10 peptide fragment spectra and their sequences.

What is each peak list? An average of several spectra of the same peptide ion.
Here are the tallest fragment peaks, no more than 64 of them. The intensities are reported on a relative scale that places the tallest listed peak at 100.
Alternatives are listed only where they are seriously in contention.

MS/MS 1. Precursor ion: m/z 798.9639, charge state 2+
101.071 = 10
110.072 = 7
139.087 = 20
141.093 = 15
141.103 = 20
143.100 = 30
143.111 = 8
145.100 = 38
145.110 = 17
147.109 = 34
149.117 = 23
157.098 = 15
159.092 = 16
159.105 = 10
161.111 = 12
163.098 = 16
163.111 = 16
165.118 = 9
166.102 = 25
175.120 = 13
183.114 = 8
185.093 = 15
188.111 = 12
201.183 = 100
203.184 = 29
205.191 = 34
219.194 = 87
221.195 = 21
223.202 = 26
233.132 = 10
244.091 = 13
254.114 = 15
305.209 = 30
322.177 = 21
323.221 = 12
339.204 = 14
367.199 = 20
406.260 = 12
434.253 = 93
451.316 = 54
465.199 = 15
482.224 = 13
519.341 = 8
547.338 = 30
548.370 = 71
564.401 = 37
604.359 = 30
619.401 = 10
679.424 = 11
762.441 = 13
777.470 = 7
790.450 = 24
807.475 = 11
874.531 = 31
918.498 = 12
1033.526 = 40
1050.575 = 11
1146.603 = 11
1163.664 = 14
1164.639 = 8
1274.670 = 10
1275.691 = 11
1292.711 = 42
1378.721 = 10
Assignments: y1 +K(+304.21) = 451.32; y2 +I = 564.40; y3 +D = 679.42; y4 +Q = 807.48; y6 +GW = 1050.58; y7 +L = 1163.66; b1 +(+304.21)-E = 434.25; b2 +L = 547.34; b3 +G = 604.36; b4 +W = 790.45; b5 +Q = 918.50; b6 +D = 1033.53; b7 +I = 1146.60; a1 = 406.26; a2 = 519.34; a4 = 762.44; imm(Q) = 101.07; imm(W) = 159.09; whole tag = 305.21
Matches:
- (+304.21)-ELGWQDIK(+304.21): 0.99

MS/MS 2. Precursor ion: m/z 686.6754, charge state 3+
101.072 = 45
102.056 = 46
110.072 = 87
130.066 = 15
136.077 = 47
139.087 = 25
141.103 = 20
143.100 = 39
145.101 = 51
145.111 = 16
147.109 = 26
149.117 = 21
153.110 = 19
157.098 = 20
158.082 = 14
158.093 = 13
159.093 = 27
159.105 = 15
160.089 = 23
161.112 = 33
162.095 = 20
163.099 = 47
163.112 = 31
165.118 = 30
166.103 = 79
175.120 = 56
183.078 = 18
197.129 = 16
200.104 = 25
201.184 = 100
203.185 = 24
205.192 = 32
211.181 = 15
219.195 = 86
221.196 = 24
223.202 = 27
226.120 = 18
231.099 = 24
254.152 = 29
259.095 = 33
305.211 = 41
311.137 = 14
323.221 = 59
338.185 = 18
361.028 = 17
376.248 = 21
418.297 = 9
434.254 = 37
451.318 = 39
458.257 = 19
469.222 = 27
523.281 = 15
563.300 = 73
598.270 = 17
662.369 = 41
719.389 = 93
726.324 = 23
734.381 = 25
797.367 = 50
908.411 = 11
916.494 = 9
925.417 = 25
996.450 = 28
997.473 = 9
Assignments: y1 +R = 175.12; y2 +Y = 338.19; y3 +M = 469.22; y4 +E = 598.27; y5 +Q = 726.32; y6 +A = 797.37; y7 +Q = 925.42; y8 +A = 996.45; b1 +(+304.21)-E = 434.25; b2 +E = 563.30; b3 +V = 662.37; b4 +G = 719.39; y1-NH3 = 158.09; y7-NH3 = 908.41; imm(Q) = 101.07; imm(E) = 102.06; imm(Y) = 136.08; whole tag = 305.21
Matches:
- (+304.21)-EEVGLTEAQAQEMYR: 0.99

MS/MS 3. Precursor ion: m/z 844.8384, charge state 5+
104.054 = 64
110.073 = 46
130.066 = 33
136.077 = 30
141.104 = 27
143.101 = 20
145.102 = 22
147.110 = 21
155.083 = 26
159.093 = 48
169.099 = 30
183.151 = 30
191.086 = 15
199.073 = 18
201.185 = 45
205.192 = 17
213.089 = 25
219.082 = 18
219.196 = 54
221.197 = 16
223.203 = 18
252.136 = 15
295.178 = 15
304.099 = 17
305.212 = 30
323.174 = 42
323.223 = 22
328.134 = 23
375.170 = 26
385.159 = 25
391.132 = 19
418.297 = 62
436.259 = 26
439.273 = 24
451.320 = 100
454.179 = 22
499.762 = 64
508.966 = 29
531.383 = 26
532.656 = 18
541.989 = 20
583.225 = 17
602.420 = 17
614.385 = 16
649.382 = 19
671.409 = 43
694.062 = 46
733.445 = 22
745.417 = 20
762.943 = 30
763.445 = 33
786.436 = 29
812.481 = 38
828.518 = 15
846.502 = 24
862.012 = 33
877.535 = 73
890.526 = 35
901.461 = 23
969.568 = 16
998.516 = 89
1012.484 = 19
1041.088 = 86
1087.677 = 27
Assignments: y1 +K(+304.21) = 451.32; y2 +Y = 614.39; y3 +G = 671.41; y4 +D = 786.44; y5 +D = 901.46; y6 +P = 998.52; y6^2 = 499.76; b1 +(+304.21)-I = 418.30; b2 +I = 531.38; b3 +A = 602.42; b9^2 = 649.38; b11^2 +LN = 762.94; b11^3 = 508.97; b12^2 +V = 812.48; b12^3 = 541.99; b13^2 +V = 862.01; b14^2 +G = 890.53; b16^3 +WN = 694.06; b18^3 +PG = 745.42; PA-CO internal = 141.10; PG internal = 155.08; PA internal = 169.10; SM-CO internal = 191.09; PD internal = 213.09; SM internal = 219.08; PGP internal = 252.14; MGD internal = 304.10; PGPA internal = 323.17; VSMG internal = 375.17; SMGD internal = 391.13; PGPAL internal = 436.26; imm(M) = 104.05; imm(H) = 110.07; imm(Y) = 136.08; imm(W) = 159.09; whole tag = 305.21; b11^2 iso1 = 763.45
Matches:
- (+304.21)-IIAVGHQHHLNVVGWNPGPALSVSMGDMPDDGYK(+304.21): 0.90

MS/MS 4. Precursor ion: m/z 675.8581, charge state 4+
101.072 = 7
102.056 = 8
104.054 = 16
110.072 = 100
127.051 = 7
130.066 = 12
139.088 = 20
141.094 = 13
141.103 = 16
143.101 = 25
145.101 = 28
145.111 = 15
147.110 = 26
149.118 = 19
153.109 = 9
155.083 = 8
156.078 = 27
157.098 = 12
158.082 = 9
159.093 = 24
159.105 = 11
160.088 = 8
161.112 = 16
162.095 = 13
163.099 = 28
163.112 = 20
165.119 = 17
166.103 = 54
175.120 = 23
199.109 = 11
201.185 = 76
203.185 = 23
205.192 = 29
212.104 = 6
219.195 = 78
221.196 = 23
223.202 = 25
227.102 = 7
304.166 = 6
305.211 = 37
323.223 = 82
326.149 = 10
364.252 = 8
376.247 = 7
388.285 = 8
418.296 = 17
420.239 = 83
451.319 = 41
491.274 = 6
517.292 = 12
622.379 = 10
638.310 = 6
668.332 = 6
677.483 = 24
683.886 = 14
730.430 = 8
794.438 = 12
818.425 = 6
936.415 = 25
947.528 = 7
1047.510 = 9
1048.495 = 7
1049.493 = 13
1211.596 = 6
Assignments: y1 +K(+304.21) = 451.32; y3 +GN = 622.38; b1 +(+304.21)-D = 420.24; b2 +P = 517.29; b7^2 = 683.89; imm(E) = 102.06; imm(W) = 159.09; whole tag = 305.21
Matches:
- (+304.21)-DPWGSSK(+304.21)PGGNSEGNGNK(+304.21): 0.90

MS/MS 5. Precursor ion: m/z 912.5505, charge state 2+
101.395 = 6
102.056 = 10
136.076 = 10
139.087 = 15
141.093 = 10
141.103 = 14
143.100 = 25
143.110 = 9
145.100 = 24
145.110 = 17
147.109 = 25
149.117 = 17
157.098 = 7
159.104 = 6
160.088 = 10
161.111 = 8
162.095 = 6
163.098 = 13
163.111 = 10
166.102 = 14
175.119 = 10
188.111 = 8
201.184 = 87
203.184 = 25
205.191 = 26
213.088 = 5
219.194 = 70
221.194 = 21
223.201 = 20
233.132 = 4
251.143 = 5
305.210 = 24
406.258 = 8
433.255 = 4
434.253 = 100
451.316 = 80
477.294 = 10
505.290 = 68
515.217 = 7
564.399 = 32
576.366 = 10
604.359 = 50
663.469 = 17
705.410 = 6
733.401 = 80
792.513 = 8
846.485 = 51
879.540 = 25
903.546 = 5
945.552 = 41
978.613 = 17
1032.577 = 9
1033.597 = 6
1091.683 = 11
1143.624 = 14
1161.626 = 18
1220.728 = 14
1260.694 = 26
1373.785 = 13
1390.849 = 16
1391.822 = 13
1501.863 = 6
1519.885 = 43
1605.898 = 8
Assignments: y1 +K(+304.21) = 451.32; y2 +L = 564.40; y3 +V = 663.47; y4 +E = 792.51; y5 +S = 879.54; y6 +V = 978.61; y7 +I = 1091.68; y8 +E = 1220.73; y10 +AV = 1390.85; b1 +(+304.21)-E = 434.25; b2 +A = 505.29; b3 +V = 604.36; b4 +E = 733.40; b5 +I = 846.49; b6 +V = 945.55; b7 +S = 1032.58; b8 +E = 1161.63; b9 +V = 1260.69; b10 +L = 1373.79; b8-H2O = 1143.62; a1 = 406.26; a2 = 477.29; a3 = 576.37; a4 = 705.41; parent-H2O^2 = 903.55; imm(E) = 102.06; whole tag = 305.21; b7 iso1 = 1033.60
Matches:
- (+304.21)-EAVEIVSEVLK(+304.21): 0.99

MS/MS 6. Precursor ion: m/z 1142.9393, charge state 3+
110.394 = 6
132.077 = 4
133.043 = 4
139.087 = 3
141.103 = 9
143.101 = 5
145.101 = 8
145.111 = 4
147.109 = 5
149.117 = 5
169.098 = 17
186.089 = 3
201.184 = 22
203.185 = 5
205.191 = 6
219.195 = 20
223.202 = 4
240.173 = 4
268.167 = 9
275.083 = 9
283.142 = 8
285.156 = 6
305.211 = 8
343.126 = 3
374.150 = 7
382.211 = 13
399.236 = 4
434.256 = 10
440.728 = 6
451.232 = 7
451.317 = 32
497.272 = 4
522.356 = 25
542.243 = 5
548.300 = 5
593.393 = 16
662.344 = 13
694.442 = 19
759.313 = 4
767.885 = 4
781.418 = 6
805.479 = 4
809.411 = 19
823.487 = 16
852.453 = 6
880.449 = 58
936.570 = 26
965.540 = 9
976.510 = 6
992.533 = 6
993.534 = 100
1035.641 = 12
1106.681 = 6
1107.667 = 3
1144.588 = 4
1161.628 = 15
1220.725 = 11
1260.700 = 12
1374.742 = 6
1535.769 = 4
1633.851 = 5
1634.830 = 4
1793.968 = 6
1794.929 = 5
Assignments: y7 = 1035.64; y15 = 1793.97; b1 +(+304.21)-E = 434.26; b2 +N = 548.30; b3 +N = 662.34; b4 +F = 809.41; b5 +A = 880.45; b6 +L = 993.53; b8 +PA = 1161.63; b9 +V = 1260.70; b10 +N = 1374.74; b12 +C(+57.02)V = 1633.85; b6-NH3 = 976.51; b8-NH3 = 1144.59; a4 = 781.42; a5 = 852.45; a6 = 965.54; PAV internal = 268.17; AVN internal = 285.16; VNC(+57.02) internal = 374.15; PAVN internal = 382.21; PAVNC(+57.02) internal = 542.24; imm(C(cam)) = 133.04; whole tag = 305.21; b12 iso1 = 1634.83
Matches:
- (+304.21)-ENNFALPAVNC(+57.02)VGTDSIN(+0.98)AVLETAAK(+304.21)V: 0.90

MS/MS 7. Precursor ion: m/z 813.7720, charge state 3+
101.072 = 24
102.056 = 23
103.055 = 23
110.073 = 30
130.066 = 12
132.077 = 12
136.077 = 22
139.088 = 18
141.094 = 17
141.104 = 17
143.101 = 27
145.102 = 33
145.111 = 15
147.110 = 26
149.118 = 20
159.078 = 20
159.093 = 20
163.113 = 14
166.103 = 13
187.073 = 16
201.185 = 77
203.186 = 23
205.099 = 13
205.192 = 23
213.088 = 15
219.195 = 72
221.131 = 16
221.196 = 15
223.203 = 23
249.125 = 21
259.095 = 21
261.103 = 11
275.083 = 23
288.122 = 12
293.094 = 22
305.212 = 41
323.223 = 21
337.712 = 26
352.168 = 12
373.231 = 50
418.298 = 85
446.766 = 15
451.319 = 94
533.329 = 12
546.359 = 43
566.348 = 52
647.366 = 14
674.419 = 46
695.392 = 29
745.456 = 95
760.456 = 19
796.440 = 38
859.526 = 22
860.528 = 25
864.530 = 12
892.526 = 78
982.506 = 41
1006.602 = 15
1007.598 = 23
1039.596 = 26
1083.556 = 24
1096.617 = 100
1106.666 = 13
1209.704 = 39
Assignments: y1 +K(+304.21) = 451.32; y2 +D = 566.35; y3 +E = 695.39; y4 +T = 796.44; y6 +GE = 982.51; y7 +T = 1083.56; b1 +(+304.21)-I = 418.30; b2 +Q = 546.36; b3 +Q = 674.42; b4 +A = 745.46; b5 +F = 892.53; b6 +F = 1039.60; b7 +G = 1096.62; b8 +L = 1209.70; a5 = 864.53; TG internal = 159.08; GE internal = 187.07; FG internal = 205.10; FT-CO internal = 221.13; FT internal = 249.13; TGE internal = 288.12; FFG internal = 352.17; imm(Q) = 101.07; imm(E) = 102.06; whole tag = 305.21
Matches:
- (+304.21)-IQQAFFGLFTGETEDK(+304.21): 0.99

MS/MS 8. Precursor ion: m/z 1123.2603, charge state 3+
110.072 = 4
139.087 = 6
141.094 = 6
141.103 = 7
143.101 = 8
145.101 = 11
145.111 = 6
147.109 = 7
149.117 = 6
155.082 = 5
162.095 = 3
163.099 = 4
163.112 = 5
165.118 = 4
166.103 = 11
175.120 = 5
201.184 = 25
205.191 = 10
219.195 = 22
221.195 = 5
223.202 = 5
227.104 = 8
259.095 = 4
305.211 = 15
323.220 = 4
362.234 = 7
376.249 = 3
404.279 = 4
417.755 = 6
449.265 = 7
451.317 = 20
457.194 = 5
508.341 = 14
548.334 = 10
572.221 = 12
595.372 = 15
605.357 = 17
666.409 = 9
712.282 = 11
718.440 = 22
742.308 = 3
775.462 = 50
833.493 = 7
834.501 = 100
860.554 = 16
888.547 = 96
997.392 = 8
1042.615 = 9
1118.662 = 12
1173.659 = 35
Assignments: y1 +K(+304.21) = 451.32; y2 +G = 508.34; y3 +S = 595.37; y4 +A = 666.41; y6 +PA = 834.50; y6^2 = 417.76; y9 +ANV = 1118.66; b1 +(+304.21)-G = 362.23; b2 +S = 449.27; b3 +V = 548.33; b4 +G = 605.36; b5 +I = 718.44; b6 +G = 775.46; b7 +I = 888.55; b9 +PG = 1042.62; b10 +M = 1173.66; a7 = 860.55; PG internal = 155.08; PE internal = 227.10; PETE internal = 457.19; PETED internal = 572.22; whole tag = 305.21
Matches:
- (+304.21)-GSVGIGIPGMPETEDGTLYAANVPAASGK(+304.21): 0.99

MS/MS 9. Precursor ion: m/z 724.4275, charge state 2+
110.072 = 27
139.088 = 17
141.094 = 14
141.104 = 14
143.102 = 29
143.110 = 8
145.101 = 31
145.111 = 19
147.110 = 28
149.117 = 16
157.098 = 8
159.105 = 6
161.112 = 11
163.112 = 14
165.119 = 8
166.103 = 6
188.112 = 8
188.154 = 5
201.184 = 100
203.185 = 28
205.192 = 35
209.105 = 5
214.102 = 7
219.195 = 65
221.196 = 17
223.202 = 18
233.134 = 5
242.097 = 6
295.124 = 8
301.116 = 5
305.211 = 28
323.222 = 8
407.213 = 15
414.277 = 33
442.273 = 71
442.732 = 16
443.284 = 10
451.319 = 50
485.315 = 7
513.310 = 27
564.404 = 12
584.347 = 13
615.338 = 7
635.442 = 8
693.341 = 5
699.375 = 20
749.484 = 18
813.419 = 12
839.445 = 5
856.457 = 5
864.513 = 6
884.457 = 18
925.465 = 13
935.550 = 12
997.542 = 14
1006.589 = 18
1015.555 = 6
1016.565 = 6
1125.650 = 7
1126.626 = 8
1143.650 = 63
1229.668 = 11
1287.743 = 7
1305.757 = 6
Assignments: y1 +K(+304.21) = 451.32; y2 +L = 564.40; y3 +A = 635.44; y4 +N = 749.48; y5 +D = 864.51; y6 +A = 935.55; y7 +A = 1006.59; b1 +(+304.21)-H = 442.27; b2 +A = 513.31; b3 +A = 584.35; b4 +D = 699.38; b5 +N = 813.42; b5^2 = 407.21; b6 +A = 884.46; b6^2 = 442.73; b7 +L = 997.54; a1 = 414.28; a2 = 485.32; a6 = 856.46; ADN internal = 301.12; imm(H) = 110.07; whole tag = 305.21
Matches:
- (+304.21)-HAADNALK(+304.21): 0.99

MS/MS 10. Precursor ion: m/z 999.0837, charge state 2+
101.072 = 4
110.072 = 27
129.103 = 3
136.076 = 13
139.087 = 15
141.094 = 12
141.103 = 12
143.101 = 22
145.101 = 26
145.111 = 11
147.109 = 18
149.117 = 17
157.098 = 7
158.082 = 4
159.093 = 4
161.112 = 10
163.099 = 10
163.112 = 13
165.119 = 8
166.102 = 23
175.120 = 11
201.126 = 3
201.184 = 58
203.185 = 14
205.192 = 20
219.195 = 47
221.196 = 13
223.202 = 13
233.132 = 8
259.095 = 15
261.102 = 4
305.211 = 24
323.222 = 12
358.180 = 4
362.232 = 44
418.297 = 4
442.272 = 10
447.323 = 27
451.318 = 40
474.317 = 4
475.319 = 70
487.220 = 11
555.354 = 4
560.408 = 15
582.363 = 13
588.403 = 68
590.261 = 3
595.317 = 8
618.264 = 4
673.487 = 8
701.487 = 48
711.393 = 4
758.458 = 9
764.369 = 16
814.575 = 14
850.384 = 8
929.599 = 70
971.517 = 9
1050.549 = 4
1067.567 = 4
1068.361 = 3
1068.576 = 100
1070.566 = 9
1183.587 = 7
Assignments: y1 +K(+304.21) = 451.32; y2 +M = 582.36; y3 +E = 711.39; y5 +PY = 971.52; y6 +P = 1068.58; y7 +D = 1183.59; b1 +(+304.21)-G = 362.23; b2 +L = 475.32; b3 +I = 588.40; b4 +L = 701.49; b5 +I = 814.58; b6 +D = 929.60; y6-H2O = 1050.55; a2 = 447.32; a3 = 560.41; a4 = 673.49; PPY internal = 358.18; PPYE internal = 487.22; PPYEM internal = 618.26; imm(Y) = 136.08; whole tag = 305.21
Matches:
- (+304.21)-GLILIDPPYEMK(+304.21): 0.99

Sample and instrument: The material is from Escherichia coli. Tandem mass spectra were obtained by HCD.